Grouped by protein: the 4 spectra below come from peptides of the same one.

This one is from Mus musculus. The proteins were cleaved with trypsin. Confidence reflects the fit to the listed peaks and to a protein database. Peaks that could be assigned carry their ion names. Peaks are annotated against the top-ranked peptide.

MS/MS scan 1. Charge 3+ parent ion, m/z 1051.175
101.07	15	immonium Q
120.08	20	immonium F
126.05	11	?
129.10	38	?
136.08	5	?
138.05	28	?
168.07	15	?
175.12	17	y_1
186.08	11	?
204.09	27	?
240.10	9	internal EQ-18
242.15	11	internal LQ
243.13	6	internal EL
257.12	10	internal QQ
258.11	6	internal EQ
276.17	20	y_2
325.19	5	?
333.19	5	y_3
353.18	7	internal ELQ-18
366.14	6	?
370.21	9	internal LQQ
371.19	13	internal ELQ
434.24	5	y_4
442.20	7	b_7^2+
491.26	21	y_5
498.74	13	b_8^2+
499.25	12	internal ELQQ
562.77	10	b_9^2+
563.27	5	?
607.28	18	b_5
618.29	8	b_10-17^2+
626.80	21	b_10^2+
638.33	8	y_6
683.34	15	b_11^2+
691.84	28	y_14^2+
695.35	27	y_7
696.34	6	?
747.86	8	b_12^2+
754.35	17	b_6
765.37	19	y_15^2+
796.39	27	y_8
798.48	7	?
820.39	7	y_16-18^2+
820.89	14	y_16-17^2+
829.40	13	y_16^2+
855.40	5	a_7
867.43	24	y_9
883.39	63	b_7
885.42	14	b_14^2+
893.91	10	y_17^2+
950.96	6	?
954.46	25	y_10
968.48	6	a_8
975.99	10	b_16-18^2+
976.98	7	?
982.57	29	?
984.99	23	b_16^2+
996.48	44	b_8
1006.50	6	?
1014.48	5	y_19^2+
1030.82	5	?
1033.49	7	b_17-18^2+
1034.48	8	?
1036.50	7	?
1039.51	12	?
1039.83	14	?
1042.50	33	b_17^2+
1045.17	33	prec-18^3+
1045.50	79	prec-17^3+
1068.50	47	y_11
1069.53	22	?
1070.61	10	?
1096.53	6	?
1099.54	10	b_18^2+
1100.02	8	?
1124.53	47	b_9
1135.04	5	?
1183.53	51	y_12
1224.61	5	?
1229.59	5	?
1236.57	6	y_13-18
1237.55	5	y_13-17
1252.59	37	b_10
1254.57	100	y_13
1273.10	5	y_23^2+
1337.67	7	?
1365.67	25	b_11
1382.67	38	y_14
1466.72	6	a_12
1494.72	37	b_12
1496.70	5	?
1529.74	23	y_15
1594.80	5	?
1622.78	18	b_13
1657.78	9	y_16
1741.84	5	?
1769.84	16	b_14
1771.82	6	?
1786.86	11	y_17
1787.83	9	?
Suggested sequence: RFSSEFELQQLEQFKADNSATGFGTGTR (high, 99%)

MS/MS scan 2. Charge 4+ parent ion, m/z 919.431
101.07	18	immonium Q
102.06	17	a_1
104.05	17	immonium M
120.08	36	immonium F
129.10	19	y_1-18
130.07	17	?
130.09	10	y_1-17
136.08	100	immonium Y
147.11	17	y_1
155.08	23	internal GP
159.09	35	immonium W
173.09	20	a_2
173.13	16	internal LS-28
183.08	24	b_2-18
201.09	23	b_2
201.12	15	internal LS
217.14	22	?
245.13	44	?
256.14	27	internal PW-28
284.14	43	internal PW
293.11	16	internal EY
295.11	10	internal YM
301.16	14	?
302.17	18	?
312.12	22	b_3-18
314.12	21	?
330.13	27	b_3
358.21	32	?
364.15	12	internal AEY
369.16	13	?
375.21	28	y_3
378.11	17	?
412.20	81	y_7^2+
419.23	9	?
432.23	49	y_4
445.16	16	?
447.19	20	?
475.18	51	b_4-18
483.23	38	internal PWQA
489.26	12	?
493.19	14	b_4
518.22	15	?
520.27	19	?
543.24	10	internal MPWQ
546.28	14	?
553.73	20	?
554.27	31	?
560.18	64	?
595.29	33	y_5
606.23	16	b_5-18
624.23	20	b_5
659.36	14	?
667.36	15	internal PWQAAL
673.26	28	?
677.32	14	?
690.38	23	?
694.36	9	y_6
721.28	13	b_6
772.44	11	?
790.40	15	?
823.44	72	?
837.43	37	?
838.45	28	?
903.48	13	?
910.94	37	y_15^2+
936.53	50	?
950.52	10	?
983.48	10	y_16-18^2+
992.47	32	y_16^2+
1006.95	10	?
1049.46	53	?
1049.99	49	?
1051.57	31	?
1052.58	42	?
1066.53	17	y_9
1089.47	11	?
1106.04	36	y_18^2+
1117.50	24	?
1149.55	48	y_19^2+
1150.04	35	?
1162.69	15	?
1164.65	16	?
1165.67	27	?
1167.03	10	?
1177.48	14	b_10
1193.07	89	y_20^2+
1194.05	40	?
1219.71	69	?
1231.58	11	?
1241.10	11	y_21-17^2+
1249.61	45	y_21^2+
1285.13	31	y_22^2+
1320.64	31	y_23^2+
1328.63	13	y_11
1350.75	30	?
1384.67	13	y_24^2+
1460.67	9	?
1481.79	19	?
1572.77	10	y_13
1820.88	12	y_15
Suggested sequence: EAEYMPWQAALSSLNYFTLMFDRSEVYGPMK (high, 99%)
Looks chimeric with: MLLMMGLLLPLTYAMK (2+), giving 245.13 (b_2), 358.21 (b_3), 489.26 (b_4), 677.32 (b_6), 790.40 (b_7), 823.44 (y_7), 903.48 (b_8), 936.53 (y_8), 1162.69 (y_10), 1219.71 (y_11), 1350.75 (y_12), 1481.79 (y_13)

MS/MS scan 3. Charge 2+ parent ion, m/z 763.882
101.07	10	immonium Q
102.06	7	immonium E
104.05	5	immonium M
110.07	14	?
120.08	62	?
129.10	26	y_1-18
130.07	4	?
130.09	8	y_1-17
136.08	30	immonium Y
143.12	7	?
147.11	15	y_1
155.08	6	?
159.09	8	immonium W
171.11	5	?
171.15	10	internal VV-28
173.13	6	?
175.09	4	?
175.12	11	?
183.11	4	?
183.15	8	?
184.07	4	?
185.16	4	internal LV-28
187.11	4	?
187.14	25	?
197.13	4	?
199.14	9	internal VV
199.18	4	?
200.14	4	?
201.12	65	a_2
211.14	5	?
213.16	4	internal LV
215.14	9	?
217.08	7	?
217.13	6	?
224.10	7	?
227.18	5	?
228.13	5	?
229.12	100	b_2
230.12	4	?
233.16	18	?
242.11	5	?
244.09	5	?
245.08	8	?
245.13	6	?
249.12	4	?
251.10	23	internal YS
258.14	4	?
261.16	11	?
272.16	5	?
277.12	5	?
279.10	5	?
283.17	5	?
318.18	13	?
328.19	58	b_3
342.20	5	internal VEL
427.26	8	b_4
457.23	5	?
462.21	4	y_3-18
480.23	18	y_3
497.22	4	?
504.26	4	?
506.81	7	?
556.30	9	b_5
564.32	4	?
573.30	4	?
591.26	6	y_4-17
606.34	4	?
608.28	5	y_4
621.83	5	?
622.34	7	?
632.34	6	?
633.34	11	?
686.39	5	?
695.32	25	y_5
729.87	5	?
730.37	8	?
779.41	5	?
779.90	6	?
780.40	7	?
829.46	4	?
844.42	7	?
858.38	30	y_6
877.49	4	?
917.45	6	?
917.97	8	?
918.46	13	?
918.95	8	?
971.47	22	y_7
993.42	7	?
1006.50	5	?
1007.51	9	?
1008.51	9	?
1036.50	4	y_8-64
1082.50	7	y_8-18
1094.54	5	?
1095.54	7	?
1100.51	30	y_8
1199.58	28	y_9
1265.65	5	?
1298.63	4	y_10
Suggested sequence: DLVVELYSQWM(+15.99)K (high, 99%)

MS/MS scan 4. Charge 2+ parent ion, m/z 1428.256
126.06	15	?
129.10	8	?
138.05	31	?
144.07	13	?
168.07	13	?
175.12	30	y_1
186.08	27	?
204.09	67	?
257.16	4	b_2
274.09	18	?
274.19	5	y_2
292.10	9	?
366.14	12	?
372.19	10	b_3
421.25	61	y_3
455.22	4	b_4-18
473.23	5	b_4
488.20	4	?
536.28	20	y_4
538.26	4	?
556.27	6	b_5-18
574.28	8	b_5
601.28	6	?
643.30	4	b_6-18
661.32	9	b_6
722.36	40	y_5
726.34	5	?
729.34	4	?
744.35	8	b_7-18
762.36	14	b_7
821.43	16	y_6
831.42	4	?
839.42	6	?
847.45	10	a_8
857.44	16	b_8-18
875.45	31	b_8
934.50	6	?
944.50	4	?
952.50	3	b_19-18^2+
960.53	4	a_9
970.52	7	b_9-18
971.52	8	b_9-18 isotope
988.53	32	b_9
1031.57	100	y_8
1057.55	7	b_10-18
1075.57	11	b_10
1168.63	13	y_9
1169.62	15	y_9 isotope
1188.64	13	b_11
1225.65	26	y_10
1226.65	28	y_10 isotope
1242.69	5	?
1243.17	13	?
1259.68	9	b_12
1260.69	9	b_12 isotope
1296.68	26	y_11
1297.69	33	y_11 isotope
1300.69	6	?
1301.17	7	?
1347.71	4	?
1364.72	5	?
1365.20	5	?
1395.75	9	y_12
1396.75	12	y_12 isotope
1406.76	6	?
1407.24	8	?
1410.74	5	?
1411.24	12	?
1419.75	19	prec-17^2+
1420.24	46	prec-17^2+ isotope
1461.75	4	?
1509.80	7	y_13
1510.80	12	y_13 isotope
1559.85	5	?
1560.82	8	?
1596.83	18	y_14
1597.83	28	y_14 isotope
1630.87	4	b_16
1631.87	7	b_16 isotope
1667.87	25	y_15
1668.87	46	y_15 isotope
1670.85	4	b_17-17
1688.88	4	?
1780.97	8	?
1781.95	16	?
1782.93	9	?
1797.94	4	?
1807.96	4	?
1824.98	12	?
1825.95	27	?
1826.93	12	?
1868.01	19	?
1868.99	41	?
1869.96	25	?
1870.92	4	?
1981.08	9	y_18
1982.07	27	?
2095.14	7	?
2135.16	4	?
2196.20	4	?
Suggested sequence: KQDTTSTIISIASNVAGHPLVWDFVR (high, 99%)

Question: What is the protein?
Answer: Aminopeptidase N (Anpep, P97449).

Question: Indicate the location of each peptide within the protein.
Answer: EAEYMPWQAALSSLNYFTLMFDRSEVYGPMK (688-718), DLVVELYSQWMK (769-780), KQDTTSTIISIASNVAGHPLVWDFVR (855-880), RFSSEFELQQLEQFKADNSATGFGTGTR (907-934).

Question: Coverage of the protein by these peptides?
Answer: 97 out of 966 residues (10%).